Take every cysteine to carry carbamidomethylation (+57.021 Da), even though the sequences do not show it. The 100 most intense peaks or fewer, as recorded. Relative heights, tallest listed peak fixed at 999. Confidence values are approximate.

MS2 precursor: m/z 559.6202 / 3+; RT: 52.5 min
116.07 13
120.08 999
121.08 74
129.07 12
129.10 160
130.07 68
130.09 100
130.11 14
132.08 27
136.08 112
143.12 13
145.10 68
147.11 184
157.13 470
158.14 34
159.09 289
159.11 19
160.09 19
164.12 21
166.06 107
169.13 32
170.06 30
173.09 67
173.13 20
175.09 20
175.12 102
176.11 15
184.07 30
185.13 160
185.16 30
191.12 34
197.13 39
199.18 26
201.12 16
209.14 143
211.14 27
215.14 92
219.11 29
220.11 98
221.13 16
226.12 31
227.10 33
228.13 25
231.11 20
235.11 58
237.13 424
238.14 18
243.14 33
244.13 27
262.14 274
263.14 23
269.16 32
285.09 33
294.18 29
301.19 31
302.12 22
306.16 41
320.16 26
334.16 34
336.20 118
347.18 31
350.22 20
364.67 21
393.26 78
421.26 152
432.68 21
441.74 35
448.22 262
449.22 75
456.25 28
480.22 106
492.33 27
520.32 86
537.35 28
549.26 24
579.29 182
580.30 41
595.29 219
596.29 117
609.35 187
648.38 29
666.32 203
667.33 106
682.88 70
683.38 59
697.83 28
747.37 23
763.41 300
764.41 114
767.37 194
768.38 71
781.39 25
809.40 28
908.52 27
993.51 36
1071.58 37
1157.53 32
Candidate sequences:
1) AIVHVQDFTAFWDK | 0.99
Chemical formula: C80H113N19O21
Theoretical neutral mass: 1675.8358 Da
Explained intensity: 73%
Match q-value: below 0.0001
Source protein: ATP-binding cassette sub-family C member 4 (Abcc4, E9Q236)
Protein positions: 408-421
Organism: Mus musculus
Identified fragments: Imm-F (120.08), Imm-F isotope (121.08), y1-H2O (129.10), y1-NH3 (130.09), y1-H2O isotope (130.11), internal-TA-CO (145.10), y1 (147.11), a2 (157.13), a2 isotope (158.14), Imm-W (159.09), Imm-W isotope (160.09), internal-TA (173.09), b2 (185.13), internal-AF-CO (191.12), internal-VH-CO (209.14), internal-AF (219.11), internal-VQ (228.13), internal-VH (237.13), internal-VH isotope (238.14), y2-H2O (244.13), y2 (262.14), y2 isotope (263.14), internal-WD (302.12), internal-FW-CO (306.16), internal-FTA (320.16), internal-FW (334.16), internal-VHV (336.20), internal-IVH (350.22), a4 (393.26), b4 (421.26), y3 (448.22), y3 isotope (449.22), internal-HVQD (480.22), b5 (520.32), y4 (595.29), y4 isotope (596.29), b6 (648.38), y5 (666.32), y5 isotope (667.33), b7 (763.41), b7 isotope (764.41), y6 (767.37), y6 isotope (768.38), b9-H2O (993.51), y9 (1157.53)

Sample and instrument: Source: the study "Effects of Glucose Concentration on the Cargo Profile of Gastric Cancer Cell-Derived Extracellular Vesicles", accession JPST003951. Sample source (organism): Mus musculus. Recorded for this sample: strain: GAN-KP gastric cancer cells; material: extracellular vesicles from conditioned medium. The protease used was trypsin. Which instrument? Q Exactive.